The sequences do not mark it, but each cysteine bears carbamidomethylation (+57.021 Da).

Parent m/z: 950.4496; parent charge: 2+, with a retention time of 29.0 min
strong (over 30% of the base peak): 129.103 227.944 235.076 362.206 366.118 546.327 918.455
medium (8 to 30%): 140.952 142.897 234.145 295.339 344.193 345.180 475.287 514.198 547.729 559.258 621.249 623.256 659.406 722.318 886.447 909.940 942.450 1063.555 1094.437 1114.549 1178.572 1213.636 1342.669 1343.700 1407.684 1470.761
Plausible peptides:
1. M[Oxidation]SMKEVDEQM[Oxidation]LAIQSK, 0.90
2. MSM[Oxidation]KEVDEQM[Oxidation]LAIQSK, 0.10
The peaks do not settle the modification site.
Mods: oxidation on M1 and oxidation on M10 | Elemental formula: C77H134N20O29S3 | Precursor mass error: +3.1 ppm | Cleavages seen: 11 of 15 | Protein: Tubulin beta-3 chain (Tubb3, Q9ERD7) | Location: 321-336 | Protein's organism: Mus musculus | Neutral mass: 1898.885 Da | Residues whose order the peaks leave open: M1-S2, K4-E5, E8-Q9, S15-K16
Assigned peaks (best match):
918.455  precursor-CH4SO^2
362.206  y3
129.103  y1-H2O
235.076  b2
366.118  b3
546.327  y5
621.249  b10^2
475.287  y4
234.145  y2
1178.572  y10
344.193  y3-H2O
547.729  b9^2
345.180  y3-NH3
722.318  b6
1063.555  y9
559.258  b5-CH4SO
623.256  b5
1094.437  b9
659.406  y6

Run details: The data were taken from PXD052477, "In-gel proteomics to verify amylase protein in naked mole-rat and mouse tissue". Organisms in this study: Mus musculus and Heterocephalus glaber. Experimental condition: extract: in-gel tryptic digest. Proteins were digested with trypsin. Spectra were acquired by HCD fragmentation; the instrument was Orbitrap Exploris 480.